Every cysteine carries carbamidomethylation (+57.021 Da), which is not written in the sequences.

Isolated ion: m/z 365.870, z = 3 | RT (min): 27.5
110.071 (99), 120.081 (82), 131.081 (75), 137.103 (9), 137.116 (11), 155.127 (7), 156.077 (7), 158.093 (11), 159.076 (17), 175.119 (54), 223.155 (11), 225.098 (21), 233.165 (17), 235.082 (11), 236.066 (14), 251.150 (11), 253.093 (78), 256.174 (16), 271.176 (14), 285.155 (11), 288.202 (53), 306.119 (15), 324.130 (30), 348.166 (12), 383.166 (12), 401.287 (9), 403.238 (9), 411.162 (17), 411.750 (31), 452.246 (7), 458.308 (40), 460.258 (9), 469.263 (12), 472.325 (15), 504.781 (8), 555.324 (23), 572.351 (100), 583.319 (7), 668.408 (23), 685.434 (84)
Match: SADHLNGLLR
Posterior probability: 0.90
Mods: none; Molecular formula: C46H78N16O15; Theoretical neutral mass: 1094.5833 Da; Matched intensity: 79%; Backbone bonds with an ion: 9 of 9; Precursor neutral mass: 1094.588 Da
Peak annotations:
mz,ion
572.351,y5
110.071,H immonium
685.434,y6
253.093,int. DH
131.081,a2
175.119,y1
288.202,y2
458.308,y4
411.750,y7^2
324.130,int. ADH
668.408,y6-NH3
555.324,y5-NH3
225.098,int. DH-CO
159.076,b2
411.162,b4
271.176,y2-NH3
383.166,a4
469.263,y8^2
251.150,int. HL
285.155,int. LNG
223.155,int. HL-CO
158.093,y1-NH3
460.258,y8-H2O^2
401.287,y3
403.238,y7-NH3^2
504.781,y9^2

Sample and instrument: Sample source (organism): Homo sapiens. Protease for the digest: trypsin. The technique used to fragment the peptides was HCD.